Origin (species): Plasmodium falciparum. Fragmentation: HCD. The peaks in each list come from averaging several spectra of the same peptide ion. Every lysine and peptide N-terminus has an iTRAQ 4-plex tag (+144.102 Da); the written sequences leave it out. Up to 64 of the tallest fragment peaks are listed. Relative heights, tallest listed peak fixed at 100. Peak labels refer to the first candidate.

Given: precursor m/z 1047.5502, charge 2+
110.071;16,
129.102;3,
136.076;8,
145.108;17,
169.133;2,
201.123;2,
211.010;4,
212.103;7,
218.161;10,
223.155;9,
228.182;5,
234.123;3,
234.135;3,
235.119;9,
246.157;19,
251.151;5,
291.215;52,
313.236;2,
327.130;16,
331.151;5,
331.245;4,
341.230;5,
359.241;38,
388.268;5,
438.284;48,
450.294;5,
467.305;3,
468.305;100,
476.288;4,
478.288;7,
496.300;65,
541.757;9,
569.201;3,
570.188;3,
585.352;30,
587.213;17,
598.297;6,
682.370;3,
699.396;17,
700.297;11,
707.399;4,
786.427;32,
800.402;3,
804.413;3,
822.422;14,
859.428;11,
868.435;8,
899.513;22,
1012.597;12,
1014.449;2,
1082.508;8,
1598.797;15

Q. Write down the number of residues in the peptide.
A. 15 residues.

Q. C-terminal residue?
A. The residue is lysine (K).

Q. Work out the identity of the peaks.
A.
| m/z | ion |
|---|---|
| 291.215 | y1 +K |
| 438.284 | y2 +F |
| 585.352 | y3 +F |
| 699.396 | y4 +N |
| 786.427 | y5 +S |
| 899.513 | y6 +L |
| 1012.597 | y7 +I |
| 1598.797 | y12 |
| 868.435 | y13 2+ +H |
| 246.157 | b1 +T |
| 359.241 | b2 +L |
| 496.300 | b3 +H |
| 707.399 | b5 +PN |
| 822.422 | b6 +D |
| 1082.508 | b8 +ME |
| 541.757 | b8 2+ |
| 598.297 | b9 2+ +I |
| 682.370 | y4-NH3 |
| 859.428 | y13-H2O 2+ |
| 341.230 | b2-H2O |
| 478.288 | b3-H2O |
| 804.413 | b6-H2O |
| 218.161 | a1 |
| 331.245 | a2 |
| 468.305 | a3 |
| 201.123 | int(LS) |
| 212.103 | int(PN) |
| 223.155 | int(LH-CO) |
| 235.119 | int(HP) |
| 251.151 | int(LH) |
| 327.130 | int(PND) |
| 587.213 | int(PNDME) |
| 700.297 | int(PNDMEI) |
| 110.071 | immonium H |
| 145.108 | whole tag |

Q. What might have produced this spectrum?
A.
* TLHPNDMEILSNFFK (confidence 0.99)

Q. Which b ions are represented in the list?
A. b1, b2, b3, b5, b6, b8 and b9.

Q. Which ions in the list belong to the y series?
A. y1, y2, y3, y4, y5, y6, y7, y12 and y13.